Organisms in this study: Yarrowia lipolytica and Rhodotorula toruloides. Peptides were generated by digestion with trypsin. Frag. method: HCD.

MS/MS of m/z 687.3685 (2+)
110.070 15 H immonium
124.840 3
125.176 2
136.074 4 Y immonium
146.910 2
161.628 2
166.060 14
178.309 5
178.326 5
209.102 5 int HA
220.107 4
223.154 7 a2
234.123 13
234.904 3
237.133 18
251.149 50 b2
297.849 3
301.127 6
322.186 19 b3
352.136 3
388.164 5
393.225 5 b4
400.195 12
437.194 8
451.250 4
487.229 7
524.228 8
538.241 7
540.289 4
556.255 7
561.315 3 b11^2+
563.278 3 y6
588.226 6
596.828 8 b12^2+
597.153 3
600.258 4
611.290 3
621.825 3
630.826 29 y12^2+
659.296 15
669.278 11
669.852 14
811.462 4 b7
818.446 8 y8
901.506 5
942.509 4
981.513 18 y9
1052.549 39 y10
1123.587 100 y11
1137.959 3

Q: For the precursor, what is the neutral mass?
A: Neutral mass: 1372.722 Da; formula: (m/z − 1.00728) × 2.

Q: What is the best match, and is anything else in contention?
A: LHAAYVRPGGVAY
Estimated confidence: near certain
Lower-ranked matches: none found

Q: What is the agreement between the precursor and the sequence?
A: We calculate m/z 687.3699, so the error is -2.0 ppm.

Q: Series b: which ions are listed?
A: b2, b3, b4, b7, b11 and b12.

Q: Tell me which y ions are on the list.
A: y6, y8, y9, y10, y11 and y12.

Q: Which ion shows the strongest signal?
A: The peak at m/z 1123.587 comes from y11, that is, the last 11 residues (AAYVRPGGVAY), charge 1+.